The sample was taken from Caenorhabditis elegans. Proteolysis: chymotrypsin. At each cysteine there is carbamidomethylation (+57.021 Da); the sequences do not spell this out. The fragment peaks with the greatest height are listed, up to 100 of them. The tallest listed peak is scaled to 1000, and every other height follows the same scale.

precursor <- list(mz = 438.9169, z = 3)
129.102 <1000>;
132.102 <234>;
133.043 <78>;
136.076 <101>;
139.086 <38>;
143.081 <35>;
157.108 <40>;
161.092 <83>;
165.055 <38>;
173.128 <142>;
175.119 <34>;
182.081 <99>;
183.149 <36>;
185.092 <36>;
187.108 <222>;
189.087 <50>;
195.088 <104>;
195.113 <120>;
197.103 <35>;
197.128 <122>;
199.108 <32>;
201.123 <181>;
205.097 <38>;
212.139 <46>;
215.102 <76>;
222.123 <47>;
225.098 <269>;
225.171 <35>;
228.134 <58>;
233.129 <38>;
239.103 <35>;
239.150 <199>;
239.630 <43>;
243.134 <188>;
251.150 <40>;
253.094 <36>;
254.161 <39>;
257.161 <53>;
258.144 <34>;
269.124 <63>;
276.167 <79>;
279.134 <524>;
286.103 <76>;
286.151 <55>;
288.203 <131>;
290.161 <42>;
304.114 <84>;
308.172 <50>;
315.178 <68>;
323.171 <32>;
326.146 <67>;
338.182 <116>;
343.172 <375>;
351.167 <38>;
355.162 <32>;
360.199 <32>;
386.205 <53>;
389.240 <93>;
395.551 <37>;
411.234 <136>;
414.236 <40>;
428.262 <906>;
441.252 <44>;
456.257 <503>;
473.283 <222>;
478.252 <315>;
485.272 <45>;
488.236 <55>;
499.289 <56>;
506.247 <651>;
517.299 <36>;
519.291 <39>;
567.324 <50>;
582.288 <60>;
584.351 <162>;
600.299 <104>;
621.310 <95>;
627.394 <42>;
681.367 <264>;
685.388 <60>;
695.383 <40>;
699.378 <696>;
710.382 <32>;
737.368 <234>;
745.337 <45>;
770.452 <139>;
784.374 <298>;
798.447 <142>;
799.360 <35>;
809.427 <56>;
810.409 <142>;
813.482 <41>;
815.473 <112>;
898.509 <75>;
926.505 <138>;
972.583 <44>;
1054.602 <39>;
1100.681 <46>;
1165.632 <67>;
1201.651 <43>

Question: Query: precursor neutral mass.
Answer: 1313.729 Da, the result of (m/z minus 1.00728) times 3.

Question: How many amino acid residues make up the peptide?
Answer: 11 residues in total.

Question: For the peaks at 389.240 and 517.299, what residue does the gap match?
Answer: The spacing comes out at 128.059. That corresponds to glutamine (Q), residue mass 128.059.

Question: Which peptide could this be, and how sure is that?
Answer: REGIKDVQKEL
Confidence: almost certain, 99%

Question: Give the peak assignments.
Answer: y1 at 132.102 | y2-H2O at 243.134 | b2-NH3 at 269.124 | b2 at 286.151 | a3 at 315.178 | b3-NH3 at 326.146 | b3 at 343.172 | int. QKE at 386.205 | y3 at 389.240 | int. GIKD at 414.236 | a4 at 428.262 | b4 at 456.257 | int. VQKE at 485.272 | y4-H2O at 499.289 | y4 at 517.299 | b9-NH3 2+ at 519.291 | b5-NH3 at 567.324 | b5 at 584.351 | b6-H2O at 681.367 | b6 at 699.378 | a7 at 770.452 | b7 at 798.447 | a8 at 898.509 | b8 at 926.505 | b9 at 1054.602 | b10-H2O at 1165.632

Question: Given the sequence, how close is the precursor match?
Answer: Calculated m/z 438.9174 implies an error of -1.1 ppm.

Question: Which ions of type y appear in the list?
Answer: y1, y3 and y4.

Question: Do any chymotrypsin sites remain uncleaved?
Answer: None present.